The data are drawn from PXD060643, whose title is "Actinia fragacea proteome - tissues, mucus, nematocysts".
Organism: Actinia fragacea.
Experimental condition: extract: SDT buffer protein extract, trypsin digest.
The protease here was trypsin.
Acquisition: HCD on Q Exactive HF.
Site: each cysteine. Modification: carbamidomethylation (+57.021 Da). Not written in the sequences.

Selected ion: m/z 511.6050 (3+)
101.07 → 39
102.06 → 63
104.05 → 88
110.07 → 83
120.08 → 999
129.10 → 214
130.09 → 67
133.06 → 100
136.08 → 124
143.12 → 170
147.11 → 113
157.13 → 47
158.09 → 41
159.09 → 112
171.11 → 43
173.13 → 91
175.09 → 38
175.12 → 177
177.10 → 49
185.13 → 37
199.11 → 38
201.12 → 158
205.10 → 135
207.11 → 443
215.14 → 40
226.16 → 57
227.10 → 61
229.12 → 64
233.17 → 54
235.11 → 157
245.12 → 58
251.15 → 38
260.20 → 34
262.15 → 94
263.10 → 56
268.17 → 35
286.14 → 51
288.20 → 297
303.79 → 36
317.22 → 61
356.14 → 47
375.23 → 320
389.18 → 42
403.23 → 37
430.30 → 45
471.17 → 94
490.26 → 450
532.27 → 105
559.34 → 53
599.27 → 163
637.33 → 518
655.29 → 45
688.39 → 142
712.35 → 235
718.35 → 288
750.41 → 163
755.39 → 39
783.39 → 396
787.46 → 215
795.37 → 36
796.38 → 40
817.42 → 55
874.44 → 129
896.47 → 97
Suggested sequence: KPEEDLALFDLSR
Probability: 0.99
Elemental formula: C68H109N17O23
Precursor mass error: +3.2 ppm
Intensity explained: 56%
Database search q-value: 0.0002
Protein: Uncharacterized protein LOC116291863 isoform X1 (LOC116291863, A0A6P8HQL1)
Protein positions: 269-281
Observed mass: 1531.793 Da
Residues the ladder does not order: K1-P2, E3-D5
Identified fragments:
m/z 102.06: immonium E
m/z 120.08: immonium F
m/z 157.13: internal LA-CO
m/z 158.09: y1-NH3
m/z 173.13: internal LS-CO
m/z 175.12: y1
m/z 185.13: internal LA
m/z 199.11: internal PE-CO
m/z 201.12: internal LS
m/z 226.16: b2
m/z 227.10: internal PE
m/z 229.12: internal DL
m/z 235.11: internal FD-CO
m/z 245.12: y2-NH3
m/z 262.15: y2
m/z 263.10: internal FD
m/z 356.14: internal PEE
m/z 375.23: y3
m/z 471.17: internal PEED
m/z 490.26: y4
m/z 599.27: b5
m/z 637.33: y5
m/z 655.29: internal PEEDLA
m/z 712.35: b6
m/z 750.41: y6
m/z 783.39: b7
m/z 896.47: b8